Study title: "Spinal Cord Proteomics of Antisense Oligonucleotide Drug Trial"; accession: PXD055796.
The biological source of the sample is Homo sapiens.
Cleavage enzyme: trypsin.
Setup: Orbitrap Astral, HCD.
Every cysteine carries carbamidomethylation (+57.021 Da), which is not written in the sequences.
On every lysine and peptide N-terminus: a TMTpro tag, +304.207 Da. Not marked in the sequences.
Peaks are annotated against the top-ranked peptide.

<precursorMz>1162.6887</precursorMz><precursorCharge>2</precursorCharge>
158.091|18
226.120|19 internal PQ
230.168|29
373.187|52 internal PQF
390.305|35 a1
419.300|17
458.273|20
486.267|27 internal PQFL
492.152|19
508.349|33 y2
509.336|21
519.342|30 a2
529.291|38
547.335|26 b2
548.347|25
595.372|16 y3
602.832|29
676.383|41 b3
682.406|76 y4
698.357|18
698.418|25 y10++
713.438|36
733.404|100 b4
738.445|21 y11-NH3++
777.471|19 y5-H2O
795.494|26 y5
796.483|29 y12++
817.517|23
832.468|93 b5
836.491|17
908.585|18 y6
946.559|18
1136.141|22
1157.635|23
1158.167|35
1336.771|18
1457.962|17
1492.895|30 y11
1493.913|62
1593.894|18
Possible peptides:
1) IEEGVPQFLVLISSGK, probability 0.99
PTMs: only the fixed ones; Formula: C95[13C]14H180N20[15N]4O30; Calculated mass: 2323.3648 Da; Cleavages seen: 10 of 15; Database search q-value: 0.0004; Taxon: Homo sapiens; Precursor neutral mass: 2323.363 Da; Stretches of unproven order: I1-E2, Q7-V10, G15-K16